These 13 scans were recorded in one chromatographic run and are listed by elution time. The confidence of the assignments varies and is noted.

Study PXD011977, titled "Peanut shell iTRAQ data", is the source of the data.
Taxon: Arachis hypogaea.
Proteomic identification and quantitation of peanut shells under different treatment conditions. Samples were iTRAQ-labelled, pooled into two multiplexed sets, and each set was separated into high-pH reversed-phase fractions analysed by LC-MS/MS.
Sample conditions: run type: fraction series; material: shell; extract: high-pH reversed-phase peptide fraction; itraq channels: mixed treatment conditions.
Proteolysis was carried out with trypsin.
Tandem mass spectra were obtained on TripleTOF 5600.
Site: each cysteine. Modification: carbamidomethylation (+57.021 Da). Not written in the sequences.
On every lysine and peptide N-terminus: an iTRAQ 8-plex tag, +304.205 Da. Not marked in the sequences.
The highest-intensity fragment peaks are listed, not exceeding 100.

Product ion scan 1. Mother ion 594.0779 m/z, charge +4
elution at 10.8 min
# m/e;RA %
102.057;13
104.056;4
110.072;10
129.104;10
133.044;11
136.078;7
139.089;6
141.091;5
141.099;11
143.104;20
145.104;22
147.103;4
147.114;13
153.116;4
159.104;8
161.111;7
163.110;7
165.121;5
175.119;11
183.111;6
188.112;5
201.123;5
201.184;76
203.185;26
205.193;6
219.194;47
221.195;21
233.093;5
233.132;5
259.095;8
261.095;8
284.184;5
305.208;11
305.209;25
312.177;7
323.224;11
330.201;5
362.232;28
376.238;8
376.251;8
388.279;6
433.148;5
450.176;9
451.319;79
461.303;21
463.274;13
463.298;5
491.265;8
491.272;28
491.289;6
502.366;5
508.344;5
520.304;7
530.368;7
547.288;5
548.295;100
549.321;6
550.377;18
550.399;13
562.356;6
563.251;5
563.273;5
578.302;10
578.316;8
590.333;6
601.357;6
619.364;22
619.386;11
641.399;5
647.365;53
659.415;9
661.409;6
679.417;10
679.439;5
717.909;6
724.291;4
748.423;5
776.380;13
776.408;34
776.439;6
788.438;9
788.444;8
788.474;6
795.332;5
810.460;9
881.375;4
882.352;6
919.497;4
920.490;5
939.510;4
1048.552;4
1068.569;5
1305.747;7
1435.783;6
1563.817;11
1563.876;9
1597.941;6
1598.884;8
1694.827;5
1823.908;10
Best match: GEGVEPKEEMEVK
Certainty: 99%
Observed mass: 2372.282 Da | Order not fixed by the main ion series: P6-K7
Assignments:
451.319  y1
550.377  y2
679.439  y3
810.460  y4
939.510  y5
1068.569  y6
362.232  b1
491.272  b2
548.295  b3
647.365  b4
776.408  b5
1305.747  b7
717.909  b8^2
1563.876  b9
1823.908  b11
661.409  y3-18
463.274  a2
520.304  a3
788.444  internal EPKE
305.209  whole tag

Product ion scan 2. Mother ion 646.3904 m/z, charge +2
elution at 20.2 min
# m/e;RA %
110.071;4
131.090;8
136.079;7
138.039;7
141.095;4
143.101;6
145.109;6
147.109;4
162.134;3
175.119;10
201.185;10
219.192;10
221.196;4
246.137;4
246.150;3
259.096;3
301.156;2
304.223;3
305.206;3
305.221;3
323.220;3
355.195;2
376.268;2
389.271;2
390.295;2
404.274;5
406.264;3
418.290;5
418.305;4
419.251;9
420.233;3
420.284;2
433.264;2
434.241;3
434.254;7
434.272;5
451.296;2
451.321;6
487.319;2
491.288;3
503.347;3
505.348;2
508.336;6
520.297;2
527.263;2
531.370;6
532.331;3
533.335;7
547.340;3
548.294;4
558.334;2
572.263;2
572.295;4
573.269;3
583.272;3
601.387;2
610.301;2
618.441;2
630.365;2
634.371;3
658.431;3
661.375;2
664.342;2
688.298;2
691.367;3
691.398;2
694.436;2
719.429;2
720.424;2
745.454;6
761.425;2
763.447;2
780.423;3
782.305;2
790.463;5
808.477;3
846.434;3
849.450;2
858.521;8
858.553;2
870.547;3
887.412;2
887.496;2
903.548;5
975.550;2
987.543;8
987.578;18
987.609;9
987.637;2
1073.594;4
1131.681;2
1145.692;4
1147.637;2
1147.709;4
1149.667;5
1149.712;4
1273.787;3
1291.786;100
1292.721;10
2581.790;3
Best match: ELSGVILTR
Certainty: 90%
Source protein: AP complex subunit sigma (Ahy_A06g029061, A0A444YQS0) | Observed mass: 1290.766 Da | Order not fixed by the main ion series: L7-T8
Assignments:
175.119  y1
658.431  y6
745.454  y7
858.553  y8
434.254  b1
547.340  b2
634.371  b3
691.398  b4
790.463  b5
903.548  b6
406.264  a1
1291.786  precursor

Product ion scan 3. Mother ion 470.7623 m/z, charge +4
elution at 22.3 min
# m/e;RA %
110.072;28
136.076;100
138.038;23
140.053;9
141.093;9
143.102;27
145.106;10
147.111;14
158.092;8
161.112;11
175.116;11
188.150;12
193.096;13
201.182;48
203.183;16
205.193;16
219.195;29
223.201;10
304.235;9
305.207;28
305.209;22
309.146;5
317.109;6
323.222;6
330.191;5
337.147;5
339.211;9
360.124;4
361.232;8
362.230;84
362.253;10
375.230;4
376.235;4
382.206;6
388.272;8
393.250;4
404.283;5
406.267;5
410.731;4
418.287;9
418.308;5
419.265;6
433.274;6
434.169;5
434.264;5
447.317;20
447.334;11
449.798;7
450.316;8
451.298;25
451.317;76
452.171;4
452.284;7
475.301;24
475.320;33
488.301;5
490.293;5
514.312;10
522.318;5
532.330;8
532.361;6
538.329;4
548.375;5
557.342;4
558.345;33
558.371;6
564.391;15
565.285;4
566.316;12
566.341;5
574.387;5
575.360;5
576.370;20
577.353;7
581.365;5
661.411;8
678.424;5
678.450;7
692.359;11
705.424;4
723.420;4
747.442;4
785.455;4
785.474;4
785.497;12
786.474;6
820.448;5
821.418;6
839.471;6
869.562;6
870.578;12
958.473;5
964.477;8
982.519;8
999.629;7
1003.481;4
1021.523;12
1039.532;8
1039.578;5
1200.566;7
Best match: GLTFDSGGYNIK
Certainty: 99%
Observed mass: 1879.020 Da | Order not fixed by the main ion series: D5-G7
Assignments:
451.317  y1
564.391  y2
678.450  y3
362.230  b1
475.320  b2
576.370  b3
723.420  b4
982.519  b7
1039.532  b8
661.411  y3-17
558.345  b3-18
705.424  b4-18
820.448  b5-18
1021.523  b8-18
447.317  a2
548.375  a3
317.109  internal DSGG
136.076  Imm-Y
305.209  whole tag

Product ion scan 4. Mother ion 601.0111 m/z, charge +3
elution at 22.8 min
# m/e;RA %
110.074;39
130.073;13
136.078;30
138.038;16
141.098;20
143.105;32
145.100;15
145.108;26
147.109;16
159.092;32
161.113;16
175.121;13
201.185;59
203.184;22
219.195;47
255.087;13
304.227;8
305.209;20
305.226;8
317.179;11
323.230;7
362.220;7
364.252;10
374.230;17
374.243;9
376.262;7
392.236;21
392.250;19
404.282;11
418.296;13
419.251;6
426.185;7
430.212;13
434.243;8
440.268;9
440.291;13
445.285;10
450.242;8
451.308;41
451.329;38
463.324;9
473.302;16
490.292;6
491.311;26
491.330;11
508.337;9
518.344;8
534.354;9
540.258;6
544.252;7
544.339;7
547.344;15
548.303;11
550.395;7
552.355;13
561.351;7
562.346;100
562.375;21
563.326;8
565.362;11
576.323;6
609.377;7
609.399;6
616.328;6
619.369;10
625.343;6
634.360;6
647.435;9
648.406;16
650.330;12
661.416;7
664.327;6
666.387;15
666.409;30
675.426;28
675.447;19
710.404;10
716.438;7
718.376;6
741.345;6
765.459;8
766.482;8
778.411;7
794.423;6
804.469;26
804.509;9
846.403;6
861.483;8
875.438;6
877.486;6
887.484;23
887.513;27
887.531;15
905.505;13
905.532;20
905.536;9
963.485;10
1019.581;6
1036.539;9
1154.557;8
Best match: SVAIETMVGGTK
Certainty: 99%
Source protein: Arginine biosynthesis bifunctional protein ArgJ, chloroplastic (Ahy_A02g008149, A0A445EE38) | Observed mass: 1800.011 Da | Order not fixed by the main ion series: none
Assignments:
451.308  y1
552.355  y2
609.377  y3
666.409  y4
765.459  y5
392.250  b1
491.311  b2
562.346  b3
675.426  b4
804.469  b5
905.532  b6
1036.539  b7
648.406  y4-18
374.243  y5-18^2
473.302  b2-18
544.339  b3-18
887.513  b6-18
364.252  a1
463.324  a2
534.354  a3
647.435  a4
305.209  whole tag

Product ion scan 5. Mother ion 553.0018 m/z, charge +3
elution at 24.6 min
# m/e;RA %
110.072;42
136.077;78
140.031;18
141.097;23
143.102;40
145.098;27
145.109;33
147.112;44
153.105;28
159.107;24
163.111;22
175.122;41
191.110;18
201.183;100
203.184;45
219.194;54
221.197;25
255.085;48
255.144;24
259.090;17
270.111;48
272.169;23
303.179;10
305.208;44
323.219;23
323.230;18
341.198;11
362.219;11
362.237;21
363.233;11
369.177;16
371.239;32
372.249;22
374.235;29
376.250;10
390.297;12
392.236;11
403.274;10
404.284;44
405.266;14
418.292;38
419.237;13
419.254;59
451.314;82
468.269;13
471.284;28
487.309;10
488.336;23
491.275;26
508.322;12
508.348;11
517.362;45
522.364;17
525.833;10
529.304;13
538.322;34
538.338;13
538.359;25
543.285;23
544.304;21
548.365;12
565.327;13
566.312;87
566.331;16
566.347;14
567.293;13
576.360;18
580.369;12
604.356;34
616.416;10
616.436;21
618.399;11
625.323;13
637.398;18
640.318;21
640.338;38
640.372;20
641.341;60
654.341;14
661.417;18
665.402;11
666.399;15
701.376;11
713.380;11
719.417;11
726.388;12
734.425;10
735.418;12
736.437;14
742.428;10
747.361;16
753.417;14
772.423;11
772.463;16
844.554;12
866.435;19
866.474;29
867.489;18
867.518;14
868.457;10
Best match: VLVIDAGYAK
Certainty: 90%
Observed mass: 1655.984 Da | Order not fixed by the main ion series: I4-D5, G7-Y8
Assignments:
451.314  y1
522.364  y2
742.428  y4
404.284  b1
517.362  b2
616.436  b3
844.554  b5
136.077  Imm-Y

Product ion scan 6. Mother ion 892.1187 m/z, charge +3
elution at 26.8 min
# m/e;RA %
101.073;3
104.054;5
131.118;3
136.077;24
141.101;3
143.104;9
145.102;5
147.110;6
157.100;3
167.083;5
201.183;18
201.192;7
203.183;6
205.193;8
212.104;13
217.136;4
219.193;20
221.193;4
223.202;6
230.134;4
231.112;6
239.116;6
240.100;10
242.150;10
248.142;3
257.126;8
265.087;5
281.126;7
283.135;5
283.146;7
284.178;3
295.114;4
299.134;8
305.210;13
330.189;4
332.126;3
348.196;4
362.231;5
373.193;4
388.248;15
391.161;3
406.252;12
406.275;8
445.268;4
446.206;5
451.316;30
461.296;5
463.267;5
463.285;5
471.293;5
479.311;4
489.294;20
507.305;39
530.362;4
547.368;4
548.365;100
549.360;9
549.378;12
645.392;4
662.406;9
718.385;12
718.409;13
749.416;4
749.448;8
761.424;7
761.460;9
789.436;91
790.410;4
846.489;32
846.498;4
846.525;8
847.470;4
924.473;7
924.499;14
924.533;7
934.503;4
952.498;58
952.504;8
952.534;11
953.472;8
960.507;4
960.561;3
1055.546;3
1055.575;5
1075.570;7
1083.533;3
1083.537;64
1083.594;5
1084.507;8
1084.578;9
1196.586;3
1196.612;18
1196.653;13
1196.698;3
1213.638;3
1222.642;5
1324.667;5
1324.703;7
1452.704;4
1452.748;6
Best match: TTPNAYMLQQFDNPSNPK
Certainty: 99%
Observed mass: 2673.334 Da | Order not fixed by the main ion series: T1-T2, P3-N4, D12-N13
Assignments:
451.316  y1
548.365  y2
662.406  y3
749.448  y4
846.498  y5
1075.570  y7
1222.642  y8
507.305  b2
718.409  b4
789.436  b5
952.504  b6
1083.537  b7
1196.612  b8
1324.703  b9
1452.748  b10
530.362  y2-18
645.392  y3-17
489.294  b2-18
934.503  b6-18
479.311  a2
1055.546  a7
212.104  internal PN
242.150  internal LQ
257.126  internal QQ
281.126  internal NPS-18
299.134  internal NPS
373.193  internal MLQ
391.161  internal QFD
446.206  internal PNAY
104.054  Imm-M
136.077  Imm-Y
305.210  whole tag

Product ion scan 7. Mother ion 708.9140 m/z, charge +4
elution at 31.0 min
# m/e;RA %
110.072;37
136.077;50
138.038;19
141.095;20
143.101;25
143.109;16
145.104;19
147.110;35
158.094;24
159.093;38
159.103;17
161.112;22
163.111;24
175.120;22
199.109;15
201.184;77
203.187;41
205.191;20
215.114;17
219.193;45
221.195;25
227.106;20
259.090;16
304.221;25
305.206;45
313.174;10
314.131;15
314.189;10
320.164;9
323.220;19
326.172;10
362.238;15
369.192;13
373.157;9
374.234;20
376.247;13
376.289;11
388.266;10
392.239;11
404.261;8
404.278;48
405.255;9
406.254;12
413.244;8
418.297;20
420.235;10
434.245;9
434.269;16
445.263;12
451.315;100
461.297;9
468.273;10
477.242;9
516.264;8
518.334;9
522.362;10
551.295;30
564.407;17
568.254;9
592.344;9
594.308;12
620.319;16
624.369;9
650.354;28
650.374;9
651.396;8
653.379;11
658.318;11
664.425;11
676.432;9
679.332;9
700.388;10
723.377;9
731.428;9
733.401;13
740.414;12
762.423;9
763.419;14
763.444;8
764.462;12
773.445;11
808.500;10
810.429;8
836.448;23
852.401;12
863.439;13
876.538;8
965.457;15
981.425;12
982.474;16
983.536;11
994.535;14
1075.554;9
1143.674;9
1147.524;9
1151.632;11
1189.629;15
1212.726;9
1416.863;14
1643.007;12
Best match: VPGFRPGKPVPESILVGYVGR
Certainty: 90%
Observed mass: 2831.627 Da | Order not fixed by the main ion series: P2-S13, G17-G20
Assignments:
175.120  y1
551.295  y5
650.354  y6
763.444  y7
876.538  y8
404.278  b1
158.094  y1-17
215.114  y2-17
477.242  y4-17
764.462  b9-17^2
376.289  a1
136.077  Imm-Y

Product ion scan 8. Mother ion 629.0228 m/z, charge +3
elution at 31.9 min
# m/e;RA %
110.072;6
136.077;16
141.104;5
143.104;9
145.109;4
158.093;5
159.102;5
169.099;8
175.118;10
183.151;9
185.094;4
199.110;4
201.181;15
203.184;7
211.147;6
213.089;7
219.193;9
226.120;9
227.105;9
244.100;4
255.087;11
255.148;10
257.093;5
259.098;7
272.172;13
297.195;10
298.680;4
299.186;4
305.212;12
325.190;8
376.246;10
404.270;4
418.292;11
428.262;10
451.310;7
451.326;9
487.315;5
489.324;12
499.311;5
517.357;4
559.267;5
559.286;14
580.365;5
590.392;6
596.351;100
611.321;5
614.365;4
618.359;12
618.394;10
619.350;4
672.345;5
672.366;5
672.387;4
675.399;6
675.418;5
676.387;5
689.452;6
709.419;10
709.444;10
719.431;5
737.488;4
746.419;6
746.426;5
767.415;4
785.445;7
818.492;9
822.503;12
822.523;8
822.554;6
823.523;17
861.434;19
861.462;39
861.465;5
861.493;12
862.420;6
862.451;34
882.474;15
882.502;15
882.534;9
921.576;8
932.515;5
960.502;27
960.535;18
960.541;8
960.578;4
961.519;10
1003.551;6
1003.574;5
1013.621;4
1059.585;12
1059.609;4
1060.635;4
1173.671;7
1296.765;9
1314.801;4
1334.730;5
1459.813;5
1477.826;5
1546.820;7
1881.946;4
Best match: ISIAENAPLLPEASR
Certainty: 60%
Alternative assignments: ISLAENAPLLPEASR (25%)
These differ only by I and L, which have the same mass.
Observed mass: 1884.047 Da
Assignments for the leading candidate:
175.118  y1
559.286  y5
672.366  y6
785.445  y7
882.502  y8
418.292  b1
689.452  b4
818.492  b5
1003.574  b7
158.093  y1-17
487.315  b2-18
305.212  whole tag
Probable co-eluting peptide: ALEGADVVIIPAGVPR (3+, m/z 627.70): y2 272.172, y4 428.262, y6 596.351, b4 675.399, b6 861.462

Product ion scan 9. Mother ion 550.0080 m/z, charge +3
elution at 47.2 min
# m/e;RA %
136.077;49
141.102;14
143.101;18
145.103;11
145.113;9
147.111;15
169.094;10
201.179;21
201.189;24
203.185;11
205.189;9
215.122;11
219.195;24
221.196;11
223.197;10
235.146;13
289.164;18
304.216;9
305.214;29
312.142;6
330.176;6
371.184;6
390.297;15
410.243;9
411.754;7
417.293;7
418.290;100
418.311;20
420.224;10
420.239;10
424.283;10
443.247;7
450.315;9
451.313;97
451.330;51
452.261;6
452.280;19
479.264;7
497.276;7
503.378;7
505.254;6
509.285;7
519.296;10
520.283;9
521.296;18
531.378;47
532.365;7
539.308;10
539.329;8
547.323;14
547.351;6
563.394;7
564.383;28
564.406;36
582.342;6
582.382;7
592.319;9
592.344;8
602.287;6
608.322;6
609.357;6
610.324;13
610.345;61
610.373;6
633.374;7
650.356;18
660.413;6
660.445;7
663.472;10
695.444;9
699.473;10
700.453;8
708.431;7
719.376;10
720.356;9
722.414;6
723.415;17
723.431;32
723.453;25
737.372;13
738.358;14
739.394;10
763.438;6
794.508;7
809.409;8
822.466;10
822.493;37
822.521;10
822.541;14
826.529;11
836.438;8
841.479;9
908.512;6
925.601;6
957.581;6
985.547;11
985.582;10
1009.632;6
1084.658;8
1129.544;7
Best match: FSAIVYVLK
Certainty: 99%
Observed mass: 1647.002 Da | Order not fixed by the main ion series: none
Assignments:
451.313  y1
564.406  y2
663.472  y3
826.529  y4
925.601  y5
452.280  b1
539.308  b2
610.345  b3
723.431  b4
822.493  b5
985.582  b6
521.296  b2-18
592.344  b3-18
424.283  a1
582.342  a3
794.508  a5
136.077  Imm-Y
305.214  whole tag

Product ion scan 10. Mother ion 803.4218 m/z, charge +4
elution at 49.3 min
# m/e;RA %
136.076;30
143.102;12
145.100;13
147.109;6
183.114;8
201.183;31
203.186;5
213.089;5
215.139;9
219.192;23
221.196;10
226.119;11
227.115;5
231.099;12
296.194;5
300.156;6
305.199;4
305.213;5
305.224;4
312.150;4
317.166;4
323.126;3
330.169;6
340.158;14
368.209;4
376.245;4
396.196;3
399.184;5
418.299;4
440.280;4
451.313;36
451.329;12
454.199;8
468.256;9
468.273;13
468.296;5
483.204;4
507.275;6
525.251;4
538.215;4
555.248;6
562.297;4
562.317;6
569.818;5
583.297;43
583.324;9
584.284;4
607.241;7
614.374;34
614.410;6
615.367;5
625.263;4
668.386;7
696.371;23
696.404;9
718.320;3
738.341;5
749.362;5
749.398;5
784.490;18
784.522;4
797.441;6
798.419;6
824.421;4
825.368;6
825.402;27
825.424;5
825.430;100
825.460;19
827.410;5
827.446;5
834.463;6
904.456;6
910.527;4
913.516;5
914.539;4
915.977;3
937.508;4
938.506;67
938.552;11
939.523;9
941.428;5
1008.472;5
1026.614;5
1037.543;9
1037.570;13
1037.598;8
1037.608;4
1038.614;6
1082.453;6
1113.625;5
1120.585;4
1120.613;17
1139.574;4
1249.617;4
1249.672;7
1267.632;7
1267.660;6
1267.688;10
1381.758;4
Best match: YDLEIVTEIYPQNNTSLEGLYK
Certainty: 99%
Observed mass: 3209.658 Da | Order not fixed by the main ion series: T7-E8, P11-T15, G19-L20
Assignments:
451.313  y1
614.374  y2
784.490  y4
913.516  y5
1026.614  y6
1113.625  y7
834.463  y12^2
915.977  y13^2
468.273  b1
583.297  b2
696.371  b3
825.430  b4
938.506  b5
1037.570  b6
1267.660  b8
1249.617  y19-17^2
1120.613  b7-18
1249.672  b8-18
440.280  a1
668.386  a3
226.119  internal PQ
340.158  internal PQN
454.199  internal PQNN
555.248  internal PQNNT
136.076  Imm-Y

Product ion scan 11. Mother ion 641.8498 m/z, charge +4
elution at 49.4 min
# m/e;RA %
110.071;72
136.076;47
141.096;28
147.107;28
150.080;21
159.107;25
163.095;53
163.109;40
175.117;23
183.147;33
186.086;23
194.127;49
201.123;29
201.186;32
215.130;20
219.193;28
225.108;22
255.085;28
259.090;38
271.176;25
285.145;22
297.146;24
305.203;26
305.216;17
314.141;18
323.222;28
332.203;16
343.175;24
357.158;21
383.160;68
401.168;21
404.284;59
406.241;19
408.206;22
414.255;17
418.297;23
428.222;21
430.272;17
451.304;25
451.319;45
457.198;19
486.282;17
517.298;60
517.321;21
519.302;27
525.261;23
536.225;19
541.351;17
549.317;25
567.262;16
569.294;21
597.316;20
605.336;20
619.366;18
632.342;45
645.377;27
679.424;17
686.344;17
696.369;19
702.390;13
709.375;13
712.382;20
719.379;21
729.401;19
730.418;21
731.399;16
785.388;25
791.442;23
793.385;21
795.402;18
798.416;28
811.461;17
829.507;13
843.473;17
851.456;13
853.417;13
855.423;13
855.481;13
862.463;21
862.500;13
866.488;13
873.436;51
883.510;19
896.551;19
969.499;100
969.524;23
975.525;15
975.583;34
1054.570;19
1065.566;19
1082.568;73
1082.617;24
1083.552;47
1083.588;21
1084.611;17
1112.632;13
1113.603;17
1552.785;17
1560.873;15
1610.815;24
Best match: VHVGNLAWGVDHLALENLFR
Certainty: 90%
Source protein: RRM domain-containing protein (Ahy_A02g005501, A0A445E6X1) | Observed mass: 2563.370 Da | Order not fixed by the main ion series: V3-N5, L6-D11, H12-L13, L15-E16, L18-F19
Assignments:
175.117  y1
549.317  y4
791.442  y6
862.463  y7
1112.632  y9
404.284  b1
271.176  b2^2
811.461  b5
406.241  b5^2
1065.566  b17^2
1552.785  y13-17
679.424  b4-18
843.473  b13-17^2
1113.603  b18-17^2
110.071  Imm-H

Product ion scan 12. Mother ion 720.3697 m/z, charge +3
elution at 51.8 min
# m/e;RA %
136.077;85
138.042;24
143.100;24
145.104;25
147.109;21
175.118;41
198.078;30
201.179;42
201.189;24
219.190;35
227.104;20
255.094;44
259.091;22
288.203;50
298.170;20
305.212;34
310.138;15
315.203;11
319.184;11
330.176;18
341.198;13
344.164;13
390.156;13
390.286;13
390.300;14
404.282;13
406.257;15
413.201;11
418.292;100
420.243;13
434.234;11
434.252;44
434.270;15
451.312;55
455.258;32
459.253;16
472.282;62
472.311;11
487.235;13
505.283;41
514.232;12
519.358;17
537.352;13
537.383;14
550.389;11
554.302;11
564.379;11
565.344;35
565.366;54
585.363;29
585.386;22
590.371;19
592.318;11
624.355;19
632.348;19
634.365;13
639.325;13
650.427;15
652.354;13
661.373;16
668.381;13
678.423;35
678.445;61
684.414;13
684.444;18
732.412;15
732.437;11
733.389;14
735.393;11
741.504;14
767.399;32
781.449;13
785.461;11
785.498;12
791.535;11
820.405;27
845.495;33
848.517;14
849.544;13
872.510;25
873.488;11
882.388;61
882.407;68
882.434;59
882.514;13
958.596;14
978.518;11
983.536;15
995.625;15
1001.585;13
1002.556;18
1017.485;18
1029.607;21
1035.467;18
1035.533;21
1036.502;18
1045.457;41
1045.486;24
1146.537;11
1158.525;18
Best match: EAFDDYIESTVLPSLR
Certainty: 99%
Observed mass: 2158.087 Da | Order not fixed by the main ion series: I7-E8, P13-S14
Assignments:
175.118  y1
288.203  y2
472.282  y4
585.363  y5
684.444  y6
785.498  y7
872.510  y8
434.252  b1
505.283  b2
652.354  b3
767.399  b4
882.407  b5
1045.486  b6
455.258  y4-17
983.536  y9-18
406.257  a1
624.355  a3
136.077  Imm-Y
305.212  whole tag

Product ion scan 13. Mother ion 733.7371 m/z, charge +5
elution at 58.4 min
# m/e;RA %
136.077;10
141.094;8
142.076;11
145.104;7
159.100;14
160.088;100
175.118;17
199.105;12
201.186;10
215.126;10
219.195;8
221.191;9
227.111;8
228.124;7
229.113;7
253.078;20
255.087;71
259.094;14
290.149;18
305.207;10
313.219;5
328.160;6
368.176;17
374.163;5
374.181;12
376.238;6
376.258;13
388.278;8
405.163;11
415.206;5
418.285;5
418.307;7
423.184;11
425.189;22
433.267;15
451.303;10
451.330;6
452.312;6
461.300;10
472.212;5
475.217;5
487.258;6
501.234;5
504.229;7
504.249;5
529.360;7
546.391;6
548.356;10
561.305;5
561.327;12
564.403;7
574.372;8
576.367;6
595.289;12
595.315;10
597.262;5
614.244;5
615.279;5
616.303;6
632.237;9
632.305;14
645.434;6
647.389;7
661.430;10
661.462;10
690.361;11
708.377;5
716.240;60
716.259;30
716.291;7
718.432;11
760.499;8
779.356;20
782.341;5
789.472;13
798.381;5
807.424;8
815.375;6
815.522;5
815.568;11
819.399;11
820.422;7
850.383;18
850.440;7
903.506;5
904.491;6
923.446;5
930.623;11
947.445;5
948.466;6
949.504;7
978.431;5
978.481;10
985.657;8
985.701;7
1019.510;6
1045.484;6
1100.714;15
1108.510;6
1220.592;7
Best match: AGQEEENEGGNIFSGFTPEFLEQAFQVDDR
Certainty: 90%
Observed mass: 3663.649 Da | Order not fixed by the main ion series: A1-G2, N7-F20, L21-E22, Q23-A24, V27-D28
Assignments:
175.118  y1
290.149  y2
504.249  y4
632.305  y5
779.356  y6
978.481  y8
1220.592  y10
433.267  b2
561.327  b3
690.361  b4
819.399  b5
948.466  b6
615.279  y5-17
1045.484  b7-17